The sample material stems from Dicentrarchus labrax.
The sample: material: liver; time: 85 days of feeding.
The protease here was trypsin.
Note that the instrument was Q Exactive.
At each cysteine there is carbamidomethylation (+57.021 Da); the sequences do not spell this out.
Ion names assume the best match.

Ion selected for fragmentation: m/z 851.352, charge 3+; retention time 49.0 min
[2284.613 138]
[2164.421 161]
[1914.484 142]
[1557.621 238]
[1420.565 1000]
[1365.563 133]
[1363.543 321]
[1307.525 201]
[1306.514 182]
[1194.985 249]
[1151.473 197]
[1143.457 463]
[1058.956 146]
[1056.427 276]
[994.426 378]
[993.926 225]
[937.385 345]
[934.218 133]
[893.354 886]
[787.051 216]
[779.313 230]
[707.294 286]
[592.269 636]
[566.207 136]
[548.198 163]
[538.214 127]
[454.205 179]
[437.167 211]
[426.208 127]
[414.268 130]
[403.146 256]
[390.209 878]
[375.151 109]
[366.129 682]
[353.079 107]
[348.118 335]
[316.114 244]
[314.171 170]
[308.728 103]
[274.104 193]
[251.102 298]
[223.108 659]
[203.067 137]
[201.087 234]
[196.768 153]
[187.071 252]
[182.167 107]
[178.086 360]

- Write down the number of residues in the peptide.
  The peptide has 25 residues.

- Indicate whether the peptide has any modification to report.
  No modification to report.

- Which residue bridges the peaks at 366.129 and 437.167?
  Here the gap is 71.038, a match for alanine (A) with its residue mass of 71.037.

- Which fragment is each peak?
  y4	390.209
y6 +SD	592.269
y7 +D	707.294
y9 +GE	893.354
y10 +Y	1056.427
y11 +S	1143.457
y12 +Y	1306.514
y13 +G	1363.543
y14 +G	1420.565
y15 +H	1557.621
y15^2+	779.313
y19^2+	937.385
y20^2+ +I	993.926
y23^2+ +DAE	1151.473
y24^2+ +S	1194.985
b2 +YS	251.102
b3 +D	366.129
b4 +A	437.167
b5 +E	566.207
b3-H2O	348.118
b5-H2O	548.198
a2	223.108
a5	538.214
internal DA	187.071
internal AE	201.087
internal SD	203.067
internal SDA	274.104
internal AEI	314.171
internal DAE	316.114
internal SDAE	403.146
y20^2+ isotope	994.426
y12 isotope	1307.525

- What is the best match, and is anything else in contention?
  YSDAEIASSAHGGYSYGEDSDSGAR
Reliability: near certain, 99%

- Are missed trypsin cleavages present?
  Missed sites: 0.

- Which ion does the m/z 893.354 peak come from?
  The peak at m/z 893.354 is y9: the last 9 residues (GEDSDSGAR), charge 1+.